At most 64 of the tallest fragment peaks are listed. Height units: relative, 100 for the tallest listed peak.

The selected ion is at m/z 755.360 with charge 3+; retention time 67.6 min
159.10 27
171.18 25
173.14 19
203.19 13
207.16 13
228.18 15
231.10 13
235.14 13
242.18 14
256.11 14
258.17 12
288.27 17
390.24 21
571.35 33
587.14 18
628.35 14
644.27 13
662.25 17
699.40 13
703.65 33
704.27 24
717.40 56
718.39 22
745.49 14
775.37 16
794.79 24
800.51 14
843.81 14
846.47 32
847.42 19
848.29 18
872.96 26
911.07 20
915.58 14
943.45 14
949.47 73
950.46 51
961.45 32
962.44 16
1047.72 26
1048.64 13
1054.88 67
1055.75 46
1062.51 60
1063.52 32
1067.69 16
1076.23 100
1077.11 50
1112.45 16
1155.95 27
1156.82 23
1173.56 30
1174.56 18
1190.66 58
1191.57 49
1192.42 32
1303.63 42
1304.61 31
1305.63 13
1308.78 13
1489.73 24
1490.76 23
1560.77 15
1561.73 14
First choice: IGGSEEMAWLQICEPTEKDK
Probability: 0.99
Competing matches: nothing close
Modified residues: none
Calculated monoisotopic mass: 2263.0501 Da
Backbone bonds with an ion: 13 of 19
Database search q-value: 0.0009
From protein: Myomesin-2 (MYOM2, P54296)
Residues: 1279-1298
Taxon: Homo sapiens
Observed mass: 2263.058 Da
Residues the ladder does not order: S4-E5, E6-M7, P15-E17, K18-K20
Fragment ions: 159.10 = Imm-W, 171.18 = b2, 228.18 = b3, 390.24 = y3, 699.40 = y6-H2O, 704.27 = b7, 717.40 = y6, 718.39 = y6 isotope, 745.49 = y12++, 775.37 = b8, 846.47 = y7, 847.42 = y7 isotope, 911.07 = y15++, 943.45 = b9-H2O, 949.47 = y8, 950.46 = y8 isotope, 961.45 = b9, 962.44 = b9 isotope, 1047.72 = y18++, 1062.51 = y9, 1063.52 = y9 isotope, 1076.23 = y19++, 1190.66 = y10, 1191.57 = y10 isotope, 1303.63 = y11, 1304.61 = y11 isotope, 1489.73 = y12, 1490.76 = y12 isotope, 1560.77 = y13, 1561.73 = y13 isotope

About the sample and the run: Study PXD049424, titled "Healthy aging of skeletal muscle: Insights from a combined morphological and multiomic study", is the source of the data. The sample under study is from Homo sapiens. Recorded for this sample: material: skeletal muscle biopsy; clinical group: healthy (no neuromuscular disorder); extract: whole tissue protein lysate, tryptic digest. The peptides result from digestion with trypsin. Instrument: Orbitrap Fusion Lumos (fragmentation by HCD). Fragments were measured at unit resolution, so match them within 0.5 m/z.